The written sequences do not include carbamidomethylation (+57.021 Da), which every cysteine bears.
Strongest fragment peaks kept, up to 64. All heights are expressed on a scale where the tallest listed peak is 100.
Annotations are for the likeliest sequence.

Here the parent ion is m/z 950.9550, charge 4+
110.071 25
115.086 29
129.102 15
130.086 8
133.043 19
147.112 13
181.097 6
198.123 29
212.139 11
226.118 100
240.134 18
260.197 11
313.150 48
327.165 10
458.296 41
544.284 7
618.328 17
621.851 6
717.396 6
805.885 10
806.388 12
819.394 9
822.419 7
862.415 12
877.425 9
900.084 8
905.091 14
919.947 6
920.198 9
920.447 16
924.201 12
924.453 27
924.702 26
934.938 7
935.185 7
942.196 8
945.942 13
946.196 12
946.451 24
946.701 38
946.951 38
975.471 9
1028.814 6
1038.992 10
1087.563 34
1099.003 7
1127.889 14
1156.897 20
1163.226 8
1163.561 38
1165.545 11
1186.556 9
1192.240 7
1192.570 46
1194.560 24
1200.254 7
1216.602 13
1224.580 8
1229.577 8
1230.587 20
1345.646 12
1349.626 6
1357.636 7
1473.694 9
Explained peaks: nothing assigned
Match: no peptide assigned

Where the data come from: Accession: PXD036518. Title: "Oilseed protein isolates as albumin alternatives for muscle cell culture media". Proteolytic enzyme: trypsin. Note that the data were acquired on Orbitrap Exploris 480 with HCD fragmentation.